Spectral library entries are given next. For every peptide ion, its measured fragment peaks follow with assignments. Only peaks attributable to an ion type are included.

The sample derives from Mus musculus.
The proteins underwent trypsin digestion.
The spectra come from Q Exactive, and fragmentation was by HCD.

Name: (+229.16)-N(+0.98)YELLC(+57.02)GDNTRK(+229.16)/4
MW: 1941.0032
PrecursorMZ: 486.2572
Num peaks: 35
102.055 13 E immonium
133.043 16 C(cam) immonium
136.075 11 Y immonium
218.059 4 int. C(+57.02)G
230.170 49 tag ion
317.216 3 y3 2+
333.086 4 int. C(+57.02)GD
345.197 60 b1
365.724 4 y4-NH3 2+
374.237 29 y4 2+
376.275 25 y1
423.237 3 y5-NH3 2+
431.750 4 y5 2+
451.748 2 y6-NH3 2+
460.261 38 y6 2+
480.264 3 a2
508.260 33 b2
515.350 5 y2-NH3
531.269 2 y7-H2O 2+
531.764 7 y7-NH3 2+
540.276 100 y7 2+
596.818 32 y8 2+
609.308 22 a3
616.397 3 y3-NH3
619.293 2 b3-H2O
637.302 82 b3
653.360 5 y9 2+
722.391 15 a4
730.440 3 y4-NH3
732.377 2 b4-H2O
750.386 34 b4
845.466 2 b5-H2O
863.470 3 b5
902.486 3 y6-NH3
919.514 2 y6
Certainty: very strong

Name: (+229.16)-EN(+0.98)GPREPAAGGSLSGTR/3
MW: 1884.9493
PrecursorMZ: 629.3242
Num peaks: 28
102.055 11 E immonium
112.087 15 R-NH3 immonium
141.102 6 int. PA-CO
158.092 17 y1-NH3
169.097 7 int. PA
175.119 38 y1
230.170 30 tag ion
240.134 6 int. PAA
311.181 8 int. GPR
316.161 6 y3-NH3
331.217 8 a1
359.212 14 b1
392.711 14 b5 2+
420.220 6 y4
448.719 5 b6-NH3 2+
457.230 6 b6 2+
474.239 100 b2
531.261 15 b3
668.328 5 b12-H2O 2+
677.336 9 b12 2+
678.355 6 y14 2+
706.864 68 y15 2+
734.378 19 y8
767.389 12 b5-NH3
805.414 15 y9
876.451 9 y10
896.428 9 b6-NH3
973.504 40 y11
Certainty: very strong

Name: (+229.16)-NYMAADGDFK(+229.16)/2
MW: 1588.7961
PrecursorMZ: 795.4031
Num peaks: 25
120.081 9 F immonium
136.075 21 Y immonium
230.170 100 tag ion
258.109 3 int. AAD
316.218 12 a1
344.212 37 b1
376.275 28 y1
479.281 17 a2
489.268 4 b2-H2O
507.276 29 b2
523.343 47 y2
610.320 6 a3
638.317 22 b3
638.370 5 y3
695.392 30 y4
709.353 16 b4
780.389 7 b5
786.397 2 precursor-H2O 2+
786.887 4 precursor-NH3 2+
810.418 8 y5
881.455 11 y6
895.416 23 b6
1067.464 19 b8
1083.534 8 y8
1246.596 6 y9
Certainty: very strong

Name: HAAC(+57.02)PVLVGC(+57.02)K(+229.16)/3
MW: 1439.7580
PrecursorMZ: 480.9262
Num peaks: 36
110.071 43 H immonium
133.043 9 C(cam) immonium
157.097 3 int. VG
169.133 27 int. PV-CO
181.108 7 a2
185.165 7 int. VL-CO
197.128 3 int. PV
209.103 26 b2
213.159 2 int. VL
218.059 3 int. GC(+57.02)
220.589 7 b4 2+
230.170 43 tag ion
232.075 2 int. AC(+57.02)
260.143 2 y2-NH3 2+
262.130 13 b3-H2O
268.656 7 y2 2+
269.115 10 b5 2+
280.140 14 b3
297.167 10 y3 2+
303.111 4 int. AAC(+57.02)
318.649 3 b6 2+
357.159 4 int. C(+57.02)PV
376.275 52 y1
412.175 11 a4
422.160 2 b4-H2O
428.195 2 int. AC(+57.02)PV
440.170 100 b4
536.306 24 y2
537.224 4 b5
593.327 77 y3
608.297 9 a6
636.291 33 b6
692.395 27 y4
721.380 6 a7
749.375 10 b7
805.480 9 y5
Certainty: very strong

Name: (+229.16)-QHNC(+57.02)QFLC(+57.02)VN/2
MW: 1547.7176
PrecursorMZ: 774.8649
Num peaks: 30
101.071 6 Q immonium
110.071 6 H immonium
120.081 14 F immonium
133.043 17 C(cam) immonium
133.061 13 y1
215.102 3 y2-NH3
230.170 54 tag ion
232.128 6 y2
330.233 3 a1
358.228 13 b1
392.159 3 y3
440.207 3 b5-H2O 2+
440.700 12 b5-NH3 2+
449.213 100 b5 2+
467.291 4 a2
495.286 23 b2
513.742 3 b6-H2O 2+
514.234 11 b6-NH3 2+
522.747 41 b6 2+
579.289 4 b7 2+
581.335 2 a3
609.330 16 b3
741.365 5 a4
769.360 13 b4
869.422 7 a5
897.419 19 b5
1016.492 10 a6
1044.485 13 b6
1129.579 3 a7
1157.571 5 b7
Certainty: very strong

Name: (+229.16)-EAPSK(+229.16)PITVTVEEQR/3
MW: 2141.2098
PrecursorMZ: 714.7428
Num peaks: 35
101.071 5 Q immonium
102.055 9 E immonium
112.087 4 R-NH3 immonium
158.092 6 y1-NH3
175.118 32 y1
230.170 100 tag ion
286.150 9 y2-NH3
303.177 44 y2
331.217 13 a1
359.212 34 b1
402.254 8 a2
430.249 27 b2
432.219 11 y3
486.298 40 b5 2+
542.349 3 int. PSK(+229.16)
591.367 18 b7 2+
632.886 6 b8-H2O 2+
641.890 17 b8 2+
660.331 4 y5
682.421 4 b9-H2O 2+
691.425 12 b9 2+
709.072 3 precursor-NH3 3+
732.943 11 b10-H2O 2+
741.948 19 b10 2+
761.377 9 y6
764.947 4 y11 2+
782.477 6 b11-H2O 2+
791.482 6 b11 2+
856.003 11 b12 2+
856.989 23 y13 2+
860.446 7 y7
892.508 15 y14 2+
920.526 6 b13 2+
961.493 13 y8
1171.629 35 y10
Certainty: very strong